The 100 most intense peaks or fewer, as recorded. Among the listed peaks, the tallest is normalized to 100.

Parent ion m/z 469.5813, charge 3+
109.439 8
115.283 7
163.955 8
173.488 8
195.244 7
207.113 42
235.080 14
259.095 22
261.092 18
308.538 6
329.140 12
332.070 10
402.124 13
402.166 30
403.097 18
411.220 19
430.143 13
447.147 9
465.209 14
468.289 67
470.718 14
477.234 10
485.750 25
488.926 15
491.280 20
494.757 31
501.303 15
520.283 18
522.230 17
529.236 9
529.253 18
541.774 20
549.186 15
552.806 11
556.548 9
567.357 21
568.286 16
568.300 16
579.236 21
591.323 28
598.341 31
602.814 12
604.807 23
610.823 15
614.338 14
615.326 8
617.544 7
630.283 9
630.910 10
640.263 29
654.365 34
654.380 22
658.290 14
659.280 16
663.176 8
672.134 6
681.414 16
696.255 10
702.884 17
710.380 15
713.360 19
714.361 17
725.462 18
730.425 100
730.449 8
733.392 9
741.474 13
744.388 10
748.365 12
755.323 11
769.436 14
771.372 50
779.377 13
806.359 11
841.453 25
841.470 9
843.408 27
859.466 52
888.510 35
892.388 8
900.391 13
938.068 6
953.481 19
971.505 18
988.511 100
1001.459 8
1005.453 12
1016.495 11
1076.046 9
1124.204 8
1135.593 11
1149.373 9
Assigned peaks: 477.234 ISFE internal, 485.750 y8-18^2, 494.757 y8^2, 567.357 y5, 568.300 y9^2, 602.814 y10-18^2, 730.425 y6, 841.453 y7-18, 859.466 y7, 988.511 y8, 1135.593 y9
Assignment: AISFEEYVHIAK - fairly confident, 90%
Elemental formula: C66H99N15O19
Monoisotopic mass: 1405.7242 Da
Explained intensity: 24%
Backbone bonds with an ion: 5 of 11
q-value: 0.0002
Measured neutral mass: 1405.722 Da
Residues the ladder does not order: A1-S3, V8-K12

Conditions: This sample is of Chryseobacterium nematophagum origin. The sample: material: culture supernatant (secreted proteins); genotype: wild type; time: overnight culture; extract: TCA precipitation. The proteins underwent trypsin digestion. The spectra were recorded on timsTOF HT.